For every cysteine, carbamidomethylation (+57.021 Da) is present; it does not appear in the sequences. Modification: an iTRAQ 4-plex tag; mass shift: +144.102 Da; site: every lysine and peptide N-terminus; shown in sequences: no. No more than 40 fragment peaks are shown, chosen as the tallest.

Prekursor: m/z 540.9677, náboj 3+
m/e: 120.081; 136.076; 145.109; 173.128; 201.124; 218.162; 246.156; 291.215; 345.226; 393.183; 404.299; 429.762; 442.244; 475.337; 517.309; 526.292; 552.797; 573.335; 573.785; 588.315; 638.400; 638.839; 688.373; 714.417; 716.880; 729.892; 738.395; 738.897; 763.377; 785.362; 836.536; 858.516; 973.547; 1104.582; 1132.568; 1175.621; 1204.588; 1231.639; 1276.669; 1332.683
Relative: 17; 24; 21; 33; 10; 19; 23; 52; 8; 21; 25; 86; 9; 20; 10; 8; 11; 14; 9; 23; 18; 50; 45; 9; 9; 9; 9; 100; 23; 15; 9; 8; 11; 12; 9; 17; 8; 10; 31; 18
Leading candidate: TVTAMDVVYALK, carrying a sodium ion in place of a proton (+21.982 Da) at an undetermined site (prob. 90%)
Observed mass: 1619.881 Da
What each peak is: y_1+ 291.215, y_2+ 404.299, y_3+ 475.337, y_4+ 638.400, y_6+ 836.536, y_7+ 973.547, y_8+ 1104.582, y_8++ 552.797, y_9+ 1175.621, y_9++ 588.315, y_10+ 1276.669, y_10++ 638.839, y_11++ 688.373, b_1+ 246.156, b_2+ 345.226, b_4+ 517.309, b_6+ 785.362, a_1+ 218.162, VT-CO internal 173.128, VT internal 201.124, imm(Y) 136.076, tag ion 145.109

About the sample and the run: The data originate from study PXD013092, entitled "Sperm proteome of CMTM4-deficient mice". This one is from Mus musculus. Recorded for this sample: material: sperm; itraq mix: Cmtm4 knockout and wild type. Digestion protease: trypsin. Analysis was carried out on Q Exactive.